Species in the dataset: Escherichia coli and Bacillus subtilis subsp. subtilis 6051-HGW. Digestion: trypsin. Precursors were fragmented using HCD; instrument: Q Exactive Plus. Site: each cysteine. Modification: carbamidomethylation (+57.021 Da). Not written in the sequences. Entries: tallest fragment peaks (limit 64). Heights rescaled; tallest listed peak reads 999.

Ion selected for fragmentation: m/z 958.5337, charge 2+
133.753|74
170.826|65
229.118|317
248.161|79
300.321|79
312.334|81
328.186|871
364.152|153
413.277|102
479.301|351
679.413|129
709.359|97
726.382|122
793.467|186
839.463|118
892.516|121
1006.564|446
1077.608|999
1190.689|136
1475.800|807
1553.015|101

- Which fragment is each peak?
  479.301 y4, 679.413 y6, 793.467 y7, 892.516 y8, 1006.564 y9, 1077.608 y10, 1190.689 y11, 1475.800 y14, 229.118 b2, 328.186 b3, 726.382 b7, 839.463 b8, 709.359 b7-NH3

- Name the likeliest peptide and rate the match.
  LDVIGNNIANVNTVGFKK [99%]

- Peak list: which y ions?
  y4, y6, y7, y8, y9, y10, y11 and y14.

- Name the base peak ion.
  The m/z 1077.608 peak is y10, meaning the last 10 residues (ANVNTVGFKK), charge 1+.